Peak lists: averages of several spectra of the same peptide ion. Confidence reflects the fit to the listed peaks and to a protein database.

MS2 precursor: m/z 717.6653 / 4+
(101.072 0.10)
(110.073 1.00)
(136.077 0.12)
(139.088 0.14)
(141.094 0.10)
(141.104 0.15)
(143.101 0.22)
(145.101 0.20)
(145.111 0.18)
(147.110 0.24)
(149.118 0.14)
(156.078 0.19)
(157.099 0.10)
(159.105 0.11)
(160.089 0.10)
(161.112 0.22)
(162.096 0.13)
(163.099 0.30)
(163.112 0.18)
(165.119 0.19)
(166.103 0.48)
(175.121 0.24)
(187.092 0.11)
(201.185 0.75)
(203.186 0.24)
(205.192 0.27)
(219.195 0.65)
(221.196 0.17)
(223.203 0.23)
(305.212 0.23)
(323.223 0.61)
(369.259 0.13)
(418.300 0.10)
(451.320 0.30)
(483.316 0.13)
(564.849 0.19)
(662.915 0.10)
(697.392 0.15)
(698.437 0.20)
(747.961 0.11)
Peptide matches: {"[iTRAQ8plex]-K[iTRAQ8plex]VEYPVAVVEGHN[Deamidated]NATVK[iTRAQ8plex]": 0.55, "[iTRAQ8plex]-K[iTRAQ8plex]VEYPVAVVEGHNN[Deamidated]ATVK[iTRAQ8plex]": 0.35}
Localization is not certain.
Protein: Molybdate-binding protein ModA (modA, P37329)
Taxon: Escherichia coli
Annotated peaks for the leading candidate: y1 at 451.320, b1(2+) at 369.259, b3(2+) at 483.316, b4(2+) at 564.849, b6(2+) at 662.915, b7(2+) at 698.437, b8(2+) at 747.961, immonium H at 110.073, immonium Y at 136.077, tag ion at 305.212

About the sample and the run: organism=Escherichia coli. Peptide fragmentation: HCD.